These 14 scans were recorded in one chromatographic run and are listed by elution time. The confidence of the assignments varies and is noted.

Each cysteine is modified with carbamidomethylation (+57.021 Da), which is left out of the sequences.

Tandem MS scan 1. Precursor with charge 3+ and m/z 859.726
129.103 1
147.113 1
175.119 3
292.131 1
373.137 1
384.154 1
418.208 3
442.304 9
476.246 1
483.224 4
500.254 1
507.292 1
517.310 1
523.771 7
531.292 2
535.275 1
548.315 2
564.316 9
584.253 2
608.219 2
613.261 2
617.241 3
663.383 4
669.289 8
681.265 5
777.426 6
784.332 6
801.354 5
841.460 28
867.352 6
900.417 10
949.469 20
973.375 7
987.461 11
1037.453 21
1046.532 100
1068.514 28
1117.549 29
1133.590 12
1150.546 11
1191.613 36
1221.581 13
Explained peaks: y1 +K at 147.113; y4 +FNV at 507.292; y5 +G at 564.316; y6 +V at 663.383; y7 +N at 777.426; y9 +GD at 949.469; y10 +P at 1046.532; y10^2 at 523.771; b5 at 608.219; b6^2 +H at 373.137; b8 +EV at 973.375; b10^2 +ME at 617.241; b11^2 +Q at 681.265; y1-H2O at 129.103; internal PGDN at 384.154; internal NVGF at 418.208; internal PGDNV at 483.224
Match: SVEMHHEVMEQAVPGDNVGFNVK + an aluminium ion in place of three protons (+23.958 Da) (site open), high
From protein: Elongation factor 1-alpha (BN1205_013060, A0A0F7US18) | Organism: Toxoplasma gondii | Measured neutral mass: 2576.156 Da

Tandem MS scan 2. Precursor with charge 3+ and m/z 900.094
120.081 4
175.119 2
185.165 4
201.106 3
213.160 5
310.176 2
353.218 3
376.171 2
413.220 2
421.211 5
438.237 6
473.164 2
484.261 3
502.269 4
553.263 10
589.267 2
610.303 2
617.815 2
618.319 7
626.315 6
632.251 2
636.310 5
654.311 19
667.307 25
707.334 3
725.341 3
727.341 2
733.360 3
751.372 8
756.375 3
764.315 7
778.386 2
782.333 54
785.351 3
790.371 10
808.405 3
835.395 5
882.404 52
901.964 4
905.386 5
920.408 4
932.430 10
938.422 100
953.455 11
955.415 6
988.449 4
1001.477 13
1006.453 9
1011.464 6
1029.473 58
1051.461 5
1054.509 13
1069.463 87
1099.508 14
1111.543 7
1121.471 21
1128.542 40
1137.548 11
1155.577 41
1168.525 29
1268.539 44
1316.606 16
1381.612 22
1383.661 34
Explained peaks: y2 +YK at 310.176; y3 +Q at 438.237; y4 +D at 553.263; y5 +N at 667.307; y6 +N(+0.98) at 782.333; y8 +GV at 938.422; y9 +M at 1069.463; y10 +V at 1168.525; b2 +VI at 213.160; b5 +MSA at 502.269; b11 at 1155.577; b13 +PM at 1383.661; y3-NH3 at 421.211; y6-H2O at 764.315; y8-H2O at 920.408; y9-H2O at 1051.461; b4-H2O at 413.220; b5-H2O at 484.261; b12-H2O^2 at 617.815; a2 at 185.165; internal PMF at 376.171; internal N(+0.98)NDQ at 473.164; internal PPKDDT at 654.311; immonium F at 120.081
Match: VIMSAPPKDDTPMFVMGVN(+0.98)NDQYK, high
Molecular formula: C118H184N28O38S3 | Calculated monoisotopic mass: 2697.2488 Da | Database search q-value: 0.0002 | Measured neutral mass: 2697.260 Da | Residues whose order the peaks leave open: V1-I2, M3-A5, P6-T11, P12-M13, G17-V18, Y23-K24

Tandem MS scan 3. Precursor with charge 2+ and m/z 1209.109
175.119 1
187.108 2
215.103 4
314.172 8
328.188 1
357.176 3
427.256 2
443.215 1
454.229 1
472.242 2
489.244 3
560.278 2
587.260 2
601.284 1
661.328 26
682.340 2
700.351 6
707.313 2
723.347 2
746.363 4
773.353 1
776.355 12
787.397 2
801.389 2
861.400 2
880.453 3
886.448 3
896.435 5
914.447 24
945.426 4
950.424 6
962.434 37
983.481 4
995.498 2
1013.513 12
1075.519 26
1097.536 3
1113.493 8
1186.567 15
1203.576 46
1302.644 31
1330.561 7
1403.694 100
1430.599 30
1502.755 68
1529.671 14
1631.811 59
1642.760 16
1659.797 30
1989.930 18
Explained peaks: y1 +R at 175.119; y4 +GQE at 489.244; y5 +A at 560.278; y6 +T at 661.328; y7 +D at 776.355; y8 +W at 962.434; y9 +I at 1075.519; y10 +Q at 1203.576; y11 +V at 1302.644; y12 +T at 1403.694; y13 +V at 1502.755; y14 +E at 1631.811; y15^2 +K at 880.453; b2 +DV at 215.103; b3 +V at 314.172; b4 +I at 427.256; b8 at 914.447; b9 +V at 1013.513; b8-H2O at 896.435; b10-NH3 at 1097.536; a2 at 187.108; a8 at 886.448; internal VID at 328.188; internal VIDD at 443.215; internal IDDK at 472.242
Match: DVVIDDKEVTVQIWDTAGQER with an M+1 precursor, very high
Molecular formula: C104H166N28O38 | Calculated monoisotopic mass: 2415.1918 Da | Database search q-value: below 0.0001 | Measured neutral mass: 2416.203 Da (M+1 peak) | Residues whose order the peaks leave open: D1-V2, G18-E20

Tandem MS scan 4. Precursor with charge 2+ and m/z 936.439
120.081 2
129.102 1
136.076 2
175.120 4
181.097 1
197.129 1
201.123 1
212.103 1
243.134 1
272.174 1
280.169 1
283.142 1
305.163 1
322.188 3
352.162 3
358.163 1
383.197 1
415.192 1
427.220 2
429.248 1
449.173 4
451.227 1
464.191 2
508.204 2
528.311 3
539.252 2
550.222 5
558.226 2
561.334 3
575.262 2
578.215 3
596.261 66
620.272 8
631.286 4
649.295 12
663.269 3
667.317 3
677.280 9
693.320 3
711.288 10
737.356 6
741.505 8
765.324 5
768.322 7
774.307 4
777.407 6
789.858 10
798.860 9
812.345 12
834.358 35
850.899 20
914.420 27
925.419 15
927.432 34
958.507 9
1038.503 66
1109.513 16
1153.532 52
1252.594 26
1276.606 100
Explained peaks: y1 +R at 175.120; y2 +F at 322.188; y5 +GGC at 596.261; y6 +D at 711.288; y7 +T at 812.345; y8 +L at 925.419; y9 +L at 1038.503; y10 +D at 1153.532; y11 +V at 1252.594; y15^2 at 850.899; b6 at 620.272; b8 +VD at 834.358; b12 at 1276.606; y2-NH3 at 305.163; y12-H2O^2 at 693.320; b4-H2O at 352.162; b5-H2O at 451.227; p-H2O^2 at 927.432; internal TV at 201.123; internal NP at 212.103; immonium F at 120.081
Match: GNPTVEVDLLTDGGCFR with a sodium ion in place of a proton (+21.982 Da) (unlocalised), high
From protein: Enolase 2 (ENO2, Q9BPL7) | Organism: Toxoplasma gondii | Measured neutral mass: 1870.863 Da

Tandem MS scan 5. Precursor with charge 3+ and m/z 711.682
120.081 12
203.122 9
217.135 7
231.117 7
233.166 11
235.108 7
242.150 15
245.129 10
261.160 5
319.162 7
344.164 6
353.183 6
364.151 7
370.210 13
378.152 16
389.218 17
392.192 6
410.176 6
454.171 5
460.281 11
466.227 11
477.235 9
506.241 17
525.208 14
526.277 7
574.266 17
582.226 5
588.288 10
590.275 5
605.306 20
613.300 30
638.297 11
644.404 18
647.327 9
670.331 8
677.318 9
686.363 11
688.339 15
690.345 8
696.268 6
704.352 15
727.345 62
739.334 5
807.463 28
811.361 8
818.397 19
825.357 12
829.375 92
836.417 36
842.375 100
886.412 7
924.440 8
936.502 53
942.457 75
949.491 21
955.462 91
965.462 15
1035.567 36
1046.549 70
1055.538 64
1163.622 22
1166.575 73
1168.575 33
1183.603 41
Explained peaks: y2 +NK at 261.160; y4 +AG at 389.218; y5 +H at 526.277; y6 +S at 613.300; y7 +G at 670.331; y8 +G at 727.345; y9 +N(+0.98) at 842.375; y10 +I at 955.462; y12 +NV at 1168.575; b2 +MV at 231.117; b3 +M(+15.99) at 378.152; b5 +PV at 574.266; b7 +PF at 818.397; b8 +F at 965.462; y9-NH3 at 825.357; a2 at 203.122; p-CH4SO^3 at 690.345; internal VM(+15.99)P at 344.164; internal PFFN at 506.241; internal PFFNV at 605.306; immonium F at 120.081
Match: MVM(+15.99)PVPFFNVIN(+0.98)GGSHAGNK, high; or M(+15.99)VMPVPFFNVIN(+0.98)GGSHAGNK, very low
Molecular formula: C95H145N25O27S2 | Calculated monoisotopic mass: 2132.0183 Da | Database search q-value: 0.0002 | From protein: Enolase 2 (ENO2, Q9BPL7) | Organism: Toxoplasma gondii | Measured neutral mass: 2132.024 Da | Residues whose order the peaks leave open: M1-V2, P4-V5, P6-F7, N9-V10, A17-G18, N19-K20

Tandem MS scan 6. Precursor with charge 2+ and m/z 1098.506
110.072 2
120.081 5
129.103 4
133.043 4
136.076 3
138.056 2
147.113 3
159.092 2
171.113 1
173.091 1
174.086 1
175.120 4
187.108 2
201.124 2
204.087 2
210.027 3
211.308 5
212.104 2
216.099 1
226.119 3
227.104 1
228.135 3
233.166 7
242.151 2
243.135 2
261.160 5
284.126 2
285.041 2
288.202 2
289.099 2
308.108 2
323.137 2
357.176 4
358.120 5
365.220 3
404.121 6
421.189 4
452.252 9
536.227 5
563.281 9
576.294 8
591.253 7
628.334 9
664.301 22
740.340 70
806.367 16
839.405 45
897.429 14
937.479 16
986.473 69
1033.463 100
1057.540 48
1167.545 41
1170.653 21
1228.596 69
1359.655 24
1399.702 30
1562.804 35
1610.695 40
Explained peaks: y1 +K at 147.113; y3 +FA at 365.220; y4 +S at 452.252; y6 +CQ at 740.340; y7 +V at 839.405; y8 +F at 986.473; y10 +EL at 1228.596; y11 +M at 1359.655; b2 +LF at 261.160; b3 +C at 421.189; y1-H2O at 129.103; y2-NH3 at 201.124; y5-NH3 at 563.281; a2 at 233.166; internal CNE at 404.121; immonium F at 120.081; immonium C(cam) at 133.043
Match: LFCNEGNMELFVCQSFAK with an M+2 precursor, high; or LFCN(+0.98)EGNMELFVCQSFAK with an M+1 precursor, very low
Molecular formula: C96H144N24O29S3 | Calculated monoisotopic mass: 2192.9693 Da | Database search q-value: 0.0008 | Measured neutral mass: 2194.997 Da (M+2 peak) | Residues whose order the peaks leave open: L1-F2, N4-N7, E9-L10, C13-Q14, F16-A17

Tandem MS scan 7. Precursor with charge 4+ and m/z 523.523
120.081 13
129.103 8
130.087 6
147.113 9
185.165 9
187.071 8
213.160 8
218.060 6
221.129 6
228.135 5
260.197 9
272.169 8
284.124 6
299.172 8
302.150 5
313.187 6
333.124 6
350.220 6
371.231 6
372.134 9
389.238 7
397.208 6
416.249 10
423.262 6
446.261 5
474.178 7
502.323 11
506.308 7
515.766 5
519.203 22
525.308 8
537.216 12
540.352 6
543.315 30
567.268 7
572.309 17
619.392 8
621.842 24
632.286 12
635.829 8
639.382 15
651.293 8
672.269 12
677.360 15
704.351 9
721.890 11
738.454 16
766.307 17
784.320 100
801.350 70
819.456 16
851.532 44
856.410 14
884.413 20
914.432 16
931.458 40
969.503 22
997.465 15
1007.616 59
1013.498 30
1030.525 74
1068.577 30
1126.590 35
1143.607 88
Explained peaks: no ion series assigned
Match: no peptide assigned
Measured neutral mass: 2090.063 Da

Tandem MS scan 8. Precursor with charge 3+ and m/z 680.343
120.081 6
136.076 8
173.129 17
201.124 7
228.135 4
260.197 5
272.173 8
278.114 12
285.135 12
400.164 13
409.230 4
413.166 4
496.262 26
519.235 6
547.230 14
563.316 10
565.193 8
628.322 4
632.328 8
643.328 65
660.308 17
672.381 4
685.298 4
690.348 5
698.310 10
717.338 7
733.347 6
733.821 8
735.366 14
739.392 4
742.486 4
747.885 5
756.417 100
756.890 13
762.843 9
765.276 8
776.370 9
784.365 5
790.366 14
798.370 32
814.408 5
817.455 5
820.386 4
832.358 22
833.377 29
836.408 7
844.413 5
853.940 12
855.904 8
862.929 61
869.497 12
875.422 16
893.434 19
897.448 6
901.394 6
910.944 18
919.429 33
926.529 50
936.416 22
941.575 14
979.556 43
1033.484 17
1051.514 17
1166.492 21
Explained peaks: y2 +LK at 260.197; y7 at 742.486; y10 +GAA at 941.575; y15^2 at 756.890; y16^2 +D at 814.408; y17^2 +P at 862.929; b2 +SI at 201.124; b7 at 765.276; y15-H2O^2 at 747.885; y17-H2O^2 at 853.940; y18-H2O^2 at 910.944; a2 at 173.129; immonium Y at 136.076
Match: SINPDEAVAYGAAVQAAILK with a calcium ion in place of two protons (+37.947 Da) (unlocalised), low
Measured neutral mass: 2038.007 Da

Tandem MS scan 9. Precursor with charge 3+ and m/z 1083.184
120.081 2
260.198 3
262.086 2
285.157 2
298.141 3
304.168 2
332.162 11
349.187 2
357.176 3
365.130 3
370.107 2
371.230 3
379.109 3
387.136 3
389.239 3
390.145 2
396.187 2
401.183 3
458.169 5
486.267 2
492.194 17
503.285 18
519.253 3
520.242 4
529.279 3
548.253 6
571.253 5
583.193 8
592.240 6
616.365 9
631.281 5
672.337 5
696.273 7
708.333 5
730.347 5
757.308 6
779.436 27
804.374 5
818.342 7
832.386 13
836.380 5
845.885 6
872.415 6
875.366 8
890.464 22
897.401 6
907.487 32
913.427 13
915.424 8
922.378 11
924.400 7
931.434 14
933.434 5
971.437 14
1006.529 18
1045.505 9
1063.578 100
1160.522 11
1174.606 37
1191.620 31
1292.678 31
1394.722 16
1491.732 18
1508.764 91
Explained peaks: y2 +IK at 260.198; y3 +E at 389.239; y4 +N at 503.285; y5 +L at 616.365; y6 +Y at 779.436; y7 +Q at 907.487; y9 +GV at 1063.578; y10 +Q at 1191.620; y11 +T at 1292.678; y13 +DT at 1508.764; b2 +IW(+31.99) at 332.162; b3 +C at 492.194; b5 +FG at 696.273; b7 +PE at 922.378; y3-H2O at 371.230; y7-NH3 at 890.464; y10-NH3 at 1174.606; y13-NH3 at 1491.732; a2 at 304.168; internal NM(+15.99) at 262.086; internal QGV at 285.157; internal LNE at 357.176; internal CFG at 365.130; internal W(+31.99)C at 379.109; internal GANM(+15.99) at 390.145; internal QYLN at 519.253; internal YLNE at 520.242; immonium F at 120.081
Match: IW(+31.99)CFGPETTGANM(+15.99)LIDTTQGVQYLNEIK, high
Molecular formula: C142H219N35O48S2 | Calculated monoisotopic mass: 3246.5213 Da | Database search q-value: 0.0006 | From protein: Elongation factor 2, putative (BN1205_043820, B6KID3) | Organism: Toxoplasma gondii | Measured neutral mass: 3246.530 Da | Residues whose order the peaks leave open: I1-W2, F4-G5, P6-E7, T8-I15, D16-T17, G20-V21, I27-K28

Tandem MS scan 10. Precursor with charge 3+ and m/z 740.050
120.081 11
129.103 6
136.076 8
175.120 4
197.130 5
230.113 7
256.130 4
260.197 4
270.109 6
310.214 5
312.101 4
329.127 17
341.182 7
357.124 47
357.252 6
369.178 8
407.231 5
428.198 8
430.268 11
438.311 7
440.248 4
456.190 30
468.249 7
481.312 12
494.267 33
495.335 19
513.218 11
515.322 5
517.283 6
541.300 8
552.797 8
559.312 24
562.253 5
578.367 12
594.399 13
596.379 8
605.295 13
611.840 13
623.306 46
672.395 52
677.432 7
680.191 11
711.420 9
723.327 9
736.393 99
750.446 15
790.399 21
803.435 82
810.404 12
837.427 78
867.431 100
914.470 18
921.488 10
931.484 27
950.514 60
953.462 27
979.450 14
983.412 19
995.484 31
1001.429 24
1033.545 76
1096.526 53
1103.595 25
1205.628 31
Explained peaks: y2 +IK at 260.197; y3 +M(+15.99) at 407.231; y4 +S at 494.267; y5 +E at 623.306; y6 +L at 736.393; y7 +M at 867.431; y8 +Q at 995.484; y9 +T at 1096.526; b3 +CN(-17.03)V at 357.124; b4 +V at 456.190; b5 +G at 513.218; b8 +KPV at 837.427; b9 +I at 950.514; y1-H2O at 129.103; y4-CH4SO at 430.268; y5-CH4SO at 559.312; y5-H2O at 605.295; y6-CH4SO at 672.395; y7-CH4SO at 803.435; b10-H2O at 1033.545; b10-H2O^2 at 517.283; b11-H2O^2 at 552.797; b12-H2O at 1205.628; a3 at 329.127; a4 at 428.198; internal PV at 197.130; internal TQ at 230.113; internal PVI at 310.214
Match: CN(-17.03)VVGKPVITATQMLESM(+15.99)IK, moderate
Measured neutral mass: 2217.128 Da

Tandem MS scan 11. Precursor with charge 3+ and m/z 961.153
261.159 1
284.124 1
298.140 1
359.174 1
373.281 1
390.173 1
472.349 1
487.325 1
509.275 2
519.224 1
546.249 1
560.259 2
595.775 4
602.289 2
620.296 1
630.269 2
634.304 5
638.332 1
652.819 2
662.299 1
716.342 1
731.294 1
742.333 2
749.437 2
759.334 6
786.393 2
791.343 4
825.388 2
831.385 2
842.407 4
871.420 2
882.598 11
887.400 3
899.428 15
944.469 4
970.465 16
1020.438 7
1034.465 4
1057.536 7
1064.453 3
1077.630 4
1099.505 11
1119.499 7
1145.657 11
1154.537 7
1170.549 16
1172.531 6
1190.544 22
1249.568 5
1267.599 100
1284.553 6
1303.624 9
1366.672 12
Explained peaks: y5 at 509.275; y8 +GFE at 842.407; y9 +G at 899.428; y10 +A at 970.465; y11 +E at 1099.505; y12 +A at 1170.549; y13 +P at 1267.599; y13^2 at 634.304; y14 +V at 1366.672; b10 at 1020.438; b11 +V at 1119.499; b12 +A at 1190.544; b13 +L at 1303.624; y8-NH3 at 825.388; b9-H2O at 887.400; b12-H2O at 1172.531; internal PAE at 298.140
Match: N(+0.98)MITGTSQADVALLVVPAEAGGFEGAFSK, low; or NMITGTSQ(+0.98)ADVALLVVPAEAGGFEGAFSK, very low
Measured neutral mass: 2880.437 Da

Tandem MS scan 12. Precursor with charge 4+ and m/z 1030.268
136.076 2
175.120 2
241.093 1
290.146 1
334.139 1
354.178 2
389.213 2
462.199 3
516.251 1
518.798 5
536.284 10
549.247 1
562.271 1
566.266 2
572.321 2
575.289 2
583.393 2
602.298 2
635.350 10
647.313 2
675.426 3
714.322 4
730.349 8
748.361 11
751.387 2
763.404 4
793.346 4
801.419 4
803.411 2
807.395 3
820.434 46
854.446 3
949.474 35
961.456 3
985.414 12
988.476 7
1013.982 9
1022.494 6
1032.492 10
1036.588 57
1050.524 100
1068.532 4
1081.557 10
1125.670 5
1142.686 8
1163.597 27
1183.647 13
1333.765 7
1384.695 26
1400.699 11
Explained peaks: y1 +R at 175.120; y2 +D at 290.146; y3 +V at 389.213; y4 +F at 536.284; y5 +V at 635.350; y6 +Q at 763.404; y7 +G at 820.434; y8 +E at 949.474; y9 +T at 1050.524; y10 +I at 1163.597; b7 at 748.361; y7-NH3 at 803.411; b3-H2O at 241.093; b4-H2O at 354.178; b7-H2O at 730.349; immonium Y at 136.076
Match: NGSITQFPILTM(+15.99)PNDDITHPVPDLTGYITEGQVFVDR with an M+1 precursor, moderate
Measured neutral mass: 4117.043 Da (M+1 peak)

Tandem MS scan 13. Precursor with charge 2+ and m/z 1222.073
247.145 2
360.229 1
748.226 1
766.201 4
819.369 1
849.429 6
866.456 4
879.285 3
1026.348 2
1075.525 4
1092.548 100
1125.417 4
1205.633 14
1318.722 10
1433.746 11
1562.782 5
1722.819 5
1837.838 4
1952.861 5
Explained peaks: y6 at 866.456; y8 +PE at 1092.548; y9 +I at 1205.633; y10 +L at 1318.722; y11 +D at 1433.746; y12 +E at 1562.782; y13 +C at 1722.819; y14 +D at 1837.838; y15 +D at 1952.861; b2 +VF at 247.145; b3 +I at 360.229; b9 at 1125.417; y6-NH3 at 849.429; y8-NH3 at 1075.525; internal PEW(+31.99)LNF at 819.369
Match: VFIMDDCEDLIPEW(+31.99)LNFVR, moderate
Measured neutral mass: 2442.131 Da

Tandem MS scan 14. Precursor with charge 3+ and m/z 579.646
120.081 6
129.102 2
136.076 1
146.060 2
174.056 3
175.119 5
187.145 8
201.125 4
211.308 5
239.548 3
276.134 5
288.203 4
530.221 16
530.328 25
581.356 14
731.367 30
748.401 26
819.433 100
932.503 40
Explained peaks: y1 +R at 175.119; y2 +L at 288.203; y4 +EL at 530.328; y5 +W(+31.99) at 748.401; y6 +A at 819.433; y7 +I at 932.503; y5-NH3 at 731.367; a2 at 187.145; internal SL at 201.125; internal FQ at 276.134; immonium F at 120.081
Match: TIFQSLDIAW(+31.99)ELLR, low
Measured neutral mass: 1735.916 Da

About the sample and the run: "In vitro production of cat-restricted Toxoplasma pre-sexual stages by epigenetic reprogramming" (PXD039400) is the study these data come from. The study covers Homo sapiens and Toxoplasma gondii RH. The proteins were cleaved with trypsin. The experiment used Q Exactive HF as its mass spectrometer.